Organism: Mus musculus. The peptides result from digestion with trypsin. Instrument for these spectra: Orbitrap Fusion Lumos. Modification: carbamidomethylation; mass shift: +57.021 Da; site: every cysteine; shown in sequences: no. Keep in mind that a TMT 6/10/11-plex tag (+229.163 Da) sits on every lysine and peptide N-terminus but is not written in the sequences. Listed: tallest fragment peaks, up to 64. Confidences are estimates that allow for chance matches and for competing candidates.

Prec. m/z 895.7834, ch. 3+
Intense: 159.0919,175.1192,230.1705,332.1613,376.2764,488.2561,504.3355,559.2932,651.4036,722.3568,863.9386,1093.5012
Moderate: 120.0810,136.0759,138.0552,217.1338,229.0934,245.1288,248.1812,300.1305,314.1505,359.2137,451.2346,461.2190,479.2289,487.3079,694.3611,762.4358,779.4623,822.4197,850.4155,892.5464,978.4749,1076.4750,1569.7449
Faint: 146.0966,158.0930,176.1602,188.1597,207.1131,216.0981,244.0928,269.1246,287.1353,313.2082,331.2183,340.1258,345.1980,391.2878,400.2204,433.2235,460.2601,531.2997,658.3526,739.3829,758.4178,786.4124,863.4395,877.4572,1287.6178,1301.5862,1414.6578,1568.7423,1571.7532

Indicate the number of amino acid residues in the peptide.
18 residues.

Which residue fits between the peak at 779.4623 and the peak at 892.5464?
Gap of 113.0841 observed, consistent with residue mass 113.0841 for leucine or isoleucine (L/I).

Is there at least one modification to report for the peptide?
No.

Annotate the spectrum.
376.28 (y(1) +K), 504.34 (y(2) +Q), 651.40 (y(3) +F), 779.46 (y(4) +Q), 892.55 (y(5) +L), 359.21 (b(1) +E), 488.26 (b(2) +E), 559.29 (b(3) +A), 722.36 (b(4) +Y), 850.42 (b(5) +Q), 978.47 (b(6) +Q), 1093.50 (b(7) +D), 487.31 (y(2)-NH3), 762.44 (y(4)-NH3), 1076.48 (b(7)-NH3), 331.22 (a(1)), 460.26 (a(2)), 531.30 (a(3)), 694.36 (a(4)), 822.42 (a(5)), 216.10 (int. SQ), 229.09 (int. NN), 244.09 (int. QD), 300.13 (int. NNA), 120.08 (imm(F)), 136.08 (imm(Y)), 159.09 (imm(W)), 230.17 (intact tag)

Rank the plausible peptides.
EEAYQQDWSQNNALQFQK (99%)

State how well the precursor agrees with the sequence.
The calculated m/z comes out at 895.7818, for an error of +1.8 ppm.

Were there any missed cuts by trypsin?
No site was missed.